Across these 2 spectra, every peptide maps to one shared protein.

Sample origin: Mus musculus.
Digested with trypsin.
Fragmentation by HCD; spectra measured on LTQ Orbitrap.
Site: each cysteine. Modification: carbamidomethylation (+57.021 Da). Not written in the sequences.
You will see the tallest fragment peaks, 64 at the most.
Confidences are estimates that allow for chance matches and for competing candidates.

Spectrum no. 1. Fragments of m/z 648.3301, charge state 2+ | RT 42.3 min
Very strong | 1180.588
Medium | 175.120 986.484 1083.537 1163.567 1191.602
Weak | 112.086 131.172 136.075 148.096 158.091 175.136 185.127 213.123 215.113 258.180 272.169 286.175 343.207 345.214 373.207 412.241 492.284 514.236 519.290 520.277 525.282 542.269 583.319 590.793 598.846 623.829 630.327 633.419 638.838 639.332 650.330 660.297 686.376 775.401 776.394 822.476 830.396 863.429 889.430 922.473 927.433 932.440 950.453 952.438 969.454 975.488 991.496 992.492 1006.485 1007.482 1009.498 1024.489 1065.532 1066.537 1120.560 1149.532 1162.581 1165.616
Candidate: [Dimethyl]-SPPPGMGLNQNR (confidence 90%)
Peak identities: imm(R-NH3) at 112.09 | y1-NH3 at 158.09 | y1 at 175.12 | a2 at 185.13 | b2 at 213.12 | y4-NH3 at 514.24 | y10^2 at 542.27 | y11^2 at 590.79 | p-H2O^2 at 639.33 | y8 at 889.43 | y9-NH3 at 969.45 | y9 at 986.48 | y10 at 1083.54 | y11-NH3 at 1163.57 | y11 at 1180.59

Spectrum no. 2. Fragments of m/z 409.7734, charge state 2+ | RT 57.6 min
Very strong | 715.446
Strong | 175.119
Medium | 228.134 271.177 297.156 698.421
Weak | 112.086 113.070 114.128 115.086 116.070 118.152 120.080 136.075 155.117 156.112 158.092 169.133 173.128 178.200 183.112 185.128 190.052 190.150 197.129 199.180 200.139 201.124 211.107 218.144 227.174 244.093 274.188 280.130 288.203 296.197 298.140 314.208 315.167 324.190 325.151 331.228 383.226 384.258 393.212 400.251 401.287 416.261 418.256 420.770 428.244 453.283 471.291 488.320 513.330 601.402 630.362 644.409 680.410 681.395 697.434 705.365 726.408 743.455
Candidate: [Dimethyl:2H(4)]-ANLSLLR (confidence 90%)
Peak identities: imm(R-NH3) at 112.09 | y1-NH3 at 158.09 | int. LS-CO at 173.13 | y1 at 175.12 | int. LS-H2O at 183.11 | a2 at 190.15 | int. LL-CO at 199.18 | int. NL-CO at 200.14 | int. LS at 201.12 | b2 at 218.14 | int. LL at 227.17 | int. NL at 228.13 | y2-NH3 at 271.18 | y2 at 288.20 | int. LSL-H2O at 296.20 | int. NLS-H2O at 297.16 | int. LSL at 314.21 | int. NLS at 315.17 | b3 at 331.23 | y3-NH3 at 384.26 | b4-H2O at 400.25 | y3 at 401.29 | b4 at 418.26 | y4-NH3 at 471.29 | y4 at 488.32 | b5-H2O at 513.33 | y5 at 601.40 | y6-H2O at 697.43 | y6-NH3 at 698.42 | y6 at 715.45

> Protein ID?
Splicing factor, proline- and glutamine-rich (Sfpq, Q8VIJ6).

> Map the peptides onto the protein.
SPPPGMGLNQNR (33-44), ANLSLLR (272-278).

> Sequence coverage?
19 of 699 residues, which is 3%.